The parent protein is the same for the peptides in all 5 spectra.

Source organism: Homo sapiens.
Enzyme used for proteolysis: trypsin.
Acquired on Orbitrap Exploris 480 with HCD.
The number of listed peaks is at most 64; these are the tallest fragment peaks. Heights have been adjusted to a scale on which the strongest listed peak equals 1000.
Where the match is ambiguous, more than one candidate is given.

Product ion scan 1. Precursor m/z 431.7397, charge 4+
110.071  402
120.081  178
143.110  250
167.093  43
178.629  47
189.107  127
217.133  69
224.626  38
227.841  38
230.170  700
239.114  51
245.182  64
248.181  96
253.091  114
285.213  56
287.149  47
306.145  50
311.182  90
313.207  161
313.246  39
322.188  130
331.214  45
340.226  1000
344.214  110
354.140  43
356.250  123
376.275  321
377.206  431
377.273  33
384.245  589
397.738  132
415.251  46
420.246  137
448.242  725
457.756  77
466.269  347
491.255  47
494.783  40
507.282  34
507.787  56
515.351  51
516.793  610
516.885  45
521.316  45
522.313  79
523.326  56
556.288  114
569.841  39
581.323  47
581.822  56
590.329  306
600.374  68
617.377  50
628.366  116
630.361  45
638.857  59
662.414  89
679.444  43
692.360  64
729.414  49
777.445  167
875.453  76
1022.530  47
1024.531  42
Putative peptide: [+229.1629]-M[+15.9949]APFTHDFRK[+229.1629] [very strong, 99%]
What each peak is: y3^2 at 340.226, b2 at 448.242, intact tag at 230.170, y6^2 at 516.793, b2-CH4SO at 384.245, b1 at 377.206, H immonium at 110.071, y5^2 at 466.269, y1 at 376.275, y7^2 at 590.329, F immonium at 120.081, y4-NH3 at 777.445, a2 at 420.246, y4^2 at 397.738, b4-CH4SO at 628.366, int(HD) at 253.091, y5^3 at 311.182, y3-NH3 at 662.414, y5-NH3^2 at 457.756, b4 at 692.360, y8^2 at 638.857, y6-H2O^2 at 507.787, y7-H2O^2 isotope at 581.822, y2-NH3 at 515.351, int(TH) at 239.114, b5-CH4SO at 729.414, y7-H2O^2 at 581.323, int(THD) at 354.140, y3 at 679.444

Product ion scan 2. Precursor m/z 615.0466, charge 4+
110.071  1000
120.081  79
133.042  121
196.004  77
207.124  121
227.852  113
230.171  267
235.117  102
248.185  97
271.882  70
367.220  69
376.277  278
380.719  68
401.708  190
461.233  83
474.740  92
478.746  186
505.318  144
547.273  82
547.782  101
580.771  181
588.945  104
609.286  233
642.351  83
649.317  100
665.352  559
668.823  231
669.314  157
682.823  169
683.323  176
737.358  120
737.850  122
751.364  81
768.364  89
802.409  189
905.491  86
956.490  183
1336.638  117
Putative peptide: [+229.1629]-RIC[+57.0215]EC[+57.0215]PDGFHGPHC[+57.0215]EK[+229.1629] [very strong, 99%]
What each peak is: H immonium at 110.071, y3 at 665.352, y1 at 376.277, intact tag at 230.171, b8^2 at 609.286, y4^2 at 401.708, y4 at 802.409, y6^2 at 478.746, y6 at 956.490, b7^2 at 580.771, b9^2 isotope at 683.323, b9^2 at 682.823, y2 at 505.318, C(cam) immonium at 133.042, int(PH-CO) at 207.124, int(PH) at 235.117, y9^2 at 649.317, b5^2 at 474.740, b3-NH3 at 642.351, y7^2 at 547.273, F immonium at 120.081

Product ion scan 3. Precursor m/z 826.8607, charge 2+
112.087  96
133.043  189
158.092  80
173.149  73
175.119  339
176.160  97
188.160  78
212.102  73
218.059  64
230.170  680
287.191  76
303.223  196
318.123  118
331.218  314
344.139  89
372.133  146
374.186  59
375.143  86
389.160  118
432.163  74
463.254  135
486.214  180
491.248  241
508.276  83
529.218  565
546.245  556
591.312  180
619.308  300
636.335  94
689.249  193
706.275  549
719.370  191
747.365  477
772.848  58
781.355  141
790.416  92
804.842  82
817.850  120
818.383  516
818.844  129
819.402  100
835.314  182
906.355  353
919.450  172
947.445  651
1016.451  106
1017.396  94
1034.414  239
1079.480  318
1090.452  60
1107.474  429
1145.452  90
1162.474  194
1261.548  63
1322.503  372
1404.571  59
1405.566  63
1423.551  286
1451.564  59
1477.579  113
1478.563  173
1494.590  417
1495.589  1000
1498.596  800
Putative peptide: [+229.1629]-TC[+57.0215]QQAEC[+57.0215]PGGC[+57.0215]R [very strong, 99%]
What each peak is: intact tag at 230.170, b6 at 947.445, y5-NH3 at 529.218, y5 at 546.245, y6 at 706.275, b4 at 747.365, b7 at 1107.474, y11 at 1322.503, y8 at 906.355, y1 at 175.119, a7 at 1079.480, b1 at 331.218, b3 at 619.308, b2 at 491.248, y9 at 1034.414, a1 at 303.223, y10 at 1162.474, y6-NH3 at 689.249, a4 at 719.370, C(cam) immonium at 133.043, y7 at 835.314, a3 at 591.312, a6 at 919.450, int(C[+57.0215]PGG) at 372.133, a2 at 463.254, prec-H2O^2 at 817.850, y2-NH3 at 318.123, R-NH3 immonium at 112.087, y9-NH3 at 1017.396, y10-NH3 at 1145.452, y3-NH3 at 375.143, y1-NH3 at 158.092, y4-NH3 at 432.163, int(PGG) at 212.102, int(GC[+57.0215]) at 218.059, b9 at 1261.548, b7-NH3 at 1090.452

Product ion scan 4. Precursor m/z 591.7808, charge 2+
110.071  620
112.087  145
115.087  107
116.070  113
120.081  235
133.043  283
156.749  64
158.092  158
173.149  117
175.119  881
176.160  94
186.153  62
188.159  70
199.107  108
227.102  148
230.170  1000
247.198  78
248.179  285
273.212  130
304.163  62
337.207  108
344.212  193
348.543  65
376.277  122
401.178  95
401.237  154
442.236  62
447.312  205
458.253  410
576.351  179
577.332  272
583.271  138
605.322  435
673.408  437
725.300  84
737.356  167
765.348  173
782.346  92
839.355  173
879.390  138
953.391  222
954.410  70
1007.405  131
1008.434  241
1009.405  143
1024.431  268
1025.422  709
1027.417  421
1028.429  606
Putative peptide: [+229.1629]-NGGFC[+57.0215]NER [very strong, 99%]
What each peak is: intact tag at 230.170, y1 at 175.119, b4 at 605.322, b3 at 458.253, C(cam) immonium at 133.043, b7 at 1008.434, F immonium at 120.081, b1 at 344.212, y7 at 839.355, b5 at 765.348, a5 at 737.356, y1-NH3 at 158.092, b2 at 401.237, R-NH3 immonium at 112.087, b6 at 879.390, prec-NH3^2 at 583.271, y3-NH3 at 401.178, y5 at 725.300, y2 at 304.163

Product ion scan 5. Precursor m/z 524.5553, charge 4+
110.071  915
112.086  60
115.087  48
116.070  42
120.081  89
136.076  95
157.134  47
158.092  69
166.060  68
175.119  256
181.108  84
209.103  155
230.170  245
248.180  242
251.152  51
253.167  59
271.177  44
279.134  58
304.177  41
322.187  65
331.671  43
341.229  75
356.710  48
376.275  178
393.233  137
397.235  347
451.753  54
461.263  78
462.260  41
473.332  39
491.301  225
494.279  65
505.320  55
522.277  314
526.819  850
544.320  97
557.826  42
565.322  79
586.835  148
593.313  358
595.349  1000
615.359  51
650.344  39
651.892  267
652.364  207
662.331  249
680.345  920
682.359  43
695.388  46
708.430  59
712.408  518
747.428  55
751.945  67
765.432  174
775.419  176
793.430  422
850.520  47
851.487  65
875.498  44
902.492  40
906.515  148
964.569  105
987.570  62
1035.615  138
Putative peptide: [+229.1629]-YEASLIHALRPAGAQLR [very strong, 99%]
What each peak is: y11^2 at 595.349, b4 at 680.345, H immonium at 110.071, y10^2 at 526.819, y7 at 712.408, b5 at 793.430, b3 at 593.313, y11^3 at 397.235, b2 at 522.277, y12^2 at 651.892, y1 at 175.119, b4-H2O at 662.331, intact tag at 230.170, y9^2 at 491.301, b5-H2O at 775.419, a5 at 765.432, int(HA) at 209.103, y11-NH3^2 at 586.835, b6 at 906.515, y10-NH3 at 1035.615, b1 at 393.233, y9-NH3 at 964.569, y5 at 544.320, Y immonium at 136.076, int(HA-CO) at 181.108, a3 at 565.322, int(ALR) at 341.229, y1-NH3 at 158.092, y14^2 at 751.945, int(IHA) at 322.187, y8-NH3 at 851.487, R-NH3 immonium at 112.086, y13^2 at 708.430, int(IH) at 251.152, y6 at 615.359, y7^2 at 356.710, y7-NH3 at 695.388, y2-NH3 at 271.177

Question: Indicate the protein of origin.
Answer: Wnt inhibitory factor 1 (WIF1, Q9Y5W5).

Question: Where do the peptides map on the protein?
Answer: MAPFTHDFRK (63-72), TCQQAECPGGCR (176-187), NGGFCNER (188-195), RICECPDGFHGPHCEK (196-211), YEASLIHALRPAGAQLR (341-357).

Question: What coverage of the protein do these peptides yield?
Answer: 63 of its 379 residues (17%).